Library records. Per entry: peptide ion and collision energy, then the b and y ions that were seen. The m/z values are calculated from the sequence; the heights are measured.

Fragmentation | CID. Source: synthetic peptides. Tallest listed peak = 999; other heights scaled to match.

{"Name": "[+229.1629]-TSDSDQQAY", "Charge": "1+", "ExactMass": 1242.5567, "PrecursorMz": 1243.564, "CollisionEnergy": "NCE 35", "mz": [418.250,533.277,620.309,735.336,863.394,991.453,1062.490], "intensity": [40,430,60,999,290,839,819], "label": ["b2","b3","b4","b5","b6","b7","b8"]}

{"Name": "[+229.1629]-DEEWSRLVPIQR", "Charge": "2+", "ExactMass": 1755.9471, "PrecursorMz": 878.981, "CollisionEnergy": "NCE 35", "mz": [345.197,474.240,513.314,516.751,573.293,577.843,603.282,612.383,622.827,642.365,671.354,706.886,725.467,727.896,789.362,791.925,1032.495,1145.579,1154.679,1244.647,1283.722,1412.765,1454.784,1582.843], "intensity": [90,60,150,10,10,100,70,40,60,130,30,999,80,30,30,130,40,30,40,120,20,20,20,80], "label": ["b1","b2","y4","b6++","b7++","y9++","b3","y5","b8++","y10++","b9++","y11++","y6","b10++","b4","b11++","b6","b7","y9","b8","y10","y11","b10","b11"]}

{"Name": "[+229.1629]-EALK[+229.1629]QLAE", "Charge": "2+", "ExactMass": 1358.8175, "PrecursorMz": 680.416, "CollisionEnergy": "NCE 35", "mz": [359.213,430.250,450.800,460.240,501.313,514.829,543.334,571.371,606.889,817.498,900.592,930.582,1001.619,1028.651], "intensity": [140,90,210,10,170,819,100,999,839,130,60,90,200,20], "label": ["b1","b2","b4++","y4","y7++","b5++","b3","b6++","b7++","y5","b4","y6","y7","b5"]}